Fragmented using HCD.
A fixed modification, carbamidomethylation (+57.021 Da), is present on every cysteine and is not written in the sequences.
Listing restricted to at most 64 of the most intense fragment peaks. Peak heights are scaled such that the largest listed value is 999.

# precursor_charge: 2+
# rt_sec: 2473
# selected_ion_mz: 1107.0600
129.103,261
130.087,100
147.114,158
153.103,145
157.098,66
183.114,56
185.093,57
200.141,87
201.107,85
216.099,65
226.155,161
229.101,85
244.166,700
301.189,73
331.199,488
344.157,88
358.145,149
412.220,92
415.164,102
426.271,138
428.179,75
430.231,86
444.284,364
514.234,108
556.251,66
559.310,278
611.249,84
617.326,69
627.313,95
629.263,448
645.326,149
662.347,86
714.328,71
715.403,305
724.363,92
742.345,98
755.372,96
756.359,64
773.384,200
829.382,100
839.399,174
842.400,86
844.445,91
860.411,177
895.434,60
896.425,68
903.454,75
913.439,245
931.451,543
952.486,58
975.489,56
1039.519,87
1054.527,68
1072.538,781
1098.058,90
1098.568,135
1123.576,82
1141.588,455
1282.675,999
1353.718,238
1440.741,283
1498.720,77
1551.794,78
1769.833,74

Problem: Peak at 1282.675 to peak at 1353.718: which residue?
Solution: The difference is 71.043, which corresponds to alanine (A), residue mass 71.037.

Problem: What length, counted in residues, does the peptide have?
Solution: 22 amino acid residues.

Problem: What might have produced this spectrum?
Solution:
#1 KATESGAQSAPLPMEGVDISPK [firm, 99%]

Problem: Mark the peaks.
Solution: [(129.10, "y1-H2O"), (130.09, "y1-NH3"), (147.11, "y1"), (157.10, "int. GV"), (183.11, "b2-NH3"), (185.09, "int. SP"), (200.14, "b2"), (201.11, "int. PM-CO"), (216.10, "int. QS"), (226.16, "y2-H2O"), (229.10, "int. PM"), (244.17, "y2"), (301.19, "b3"), (331.20, "y3"), (344.16, "int. SGAQ"), (358.15, "int. PME"), (412.22, "b4-H2O"), (415.16, "int. PMEG"), (426.27, "y4-H2O"), (430.23, "b4"), (444.28, "y4"), (514.23, "int. PMEGV"), (559.31, "y5"), (617.33, "a7"), (627.31, "b7-H2O"), (629.26, "int. PMEGVD"), (645.33, "b7"), (715.40, "y7"), (755.37, "b8-H2O"), (756.36, "b8-NH3"), (773.38, "b8"), (842.40, "b9-H2O"), (844.45, "y8"), (860.41, "b9"), (903.45, "a10"), (913.44, "b10-H2O"), (931.45, "b10"), (975.49, "y9"), (1054.53, "y10-H2O"), (1072.54, "y10"), (1098.06, "parent-H2O²⁺"), (1098.57, "parent-H2O²⁺ M+1"), (1123.58, "b12-H2O"), (1141.59, "b12"), (1282.68, "y12"), (1353.72, "y13"), (1440.74, "y14"), (1498.72, "b15"), (1769.83, "b18")]

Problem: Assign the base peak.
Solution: What appears at m/z 1282.675 is y12, namely the last 12 residues (PLPMEGVDISPK), charge 1+.

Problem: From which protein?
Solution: Peptidyl-prolyl cis-trans isomerase FKBP4 (FKBP4, Q02790), residues 7 to 28.

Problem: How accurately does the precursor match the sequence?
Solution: Calculated m/z: 1107.0596; error: +0.4 ppm.

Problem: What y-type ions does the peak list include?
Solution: y1, y2, y3, y4, y5, y7, y8, y9, y10, y12, y13 and y14.